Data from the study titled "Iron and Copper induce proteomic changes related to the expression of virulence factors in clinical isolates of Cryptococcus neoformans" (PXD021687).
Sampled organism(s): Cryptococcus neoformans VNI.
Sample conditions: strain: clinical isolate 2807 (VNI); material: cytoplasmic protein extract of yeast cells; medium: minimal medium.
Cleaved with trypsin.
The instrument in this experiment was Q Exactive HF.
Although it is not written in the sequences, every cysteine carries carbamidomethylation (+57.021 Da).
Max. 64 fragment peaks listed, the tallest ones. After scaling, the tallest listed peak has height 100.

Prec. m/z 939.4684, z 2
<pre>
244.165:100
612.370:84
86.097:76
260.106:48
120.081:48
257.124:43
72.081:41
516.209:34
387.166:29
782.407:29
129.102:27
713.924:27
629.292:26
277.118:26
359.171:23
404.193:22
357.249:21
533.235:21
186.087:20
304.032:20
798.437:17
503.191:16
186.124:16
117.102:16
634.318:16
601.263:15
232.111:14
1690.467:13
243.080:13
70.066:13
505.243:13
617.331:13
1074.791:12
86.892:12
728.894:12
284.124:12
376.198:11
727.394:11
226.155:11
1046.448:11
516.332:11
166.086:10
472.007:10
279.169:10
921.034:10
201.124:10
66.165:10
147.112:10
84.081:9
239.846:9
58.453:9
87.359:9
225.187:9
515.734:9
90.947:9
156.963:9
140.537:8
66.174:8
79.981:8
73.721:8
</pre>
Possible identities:
#1 QGAFELEAAYADPASLPK [99%]
PTMs: none; Calculated mass: 1876.9207 Da; Precursor mass error: +0.8 ppm; Backbone bonds with an ion: 10 of 17; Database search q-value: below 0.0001; Protein match: Heat shock 70kDa protein 4 (CNAG_06208, J9W2T4); Observed mass: 1876.922 Da
Ions assigned: 70.066 is Imm-P, 84.081 is Imm-K-NH3, 86.097 is Imm-L/I, 120.081 is Imm-F, 129.102 is y1-H2O, 147.112 is y1, 186.087 is b2, 201.124 is int. SL, 226.155 is y2-H2O, 244.165 is y2, 257.124 is b3, 277.118 is int. FE, 284.124 is int. ADP, 357.249 is y3, 376.198 is a4, 387.166 is b4-NH3, 404.193 is b4, 505.243 is a5, 516.209 is b5-NH3, 533.235 is b5, 612.370 is y6, 629.292 is b6-NH3, 727.394 is y7, 798.437 is y8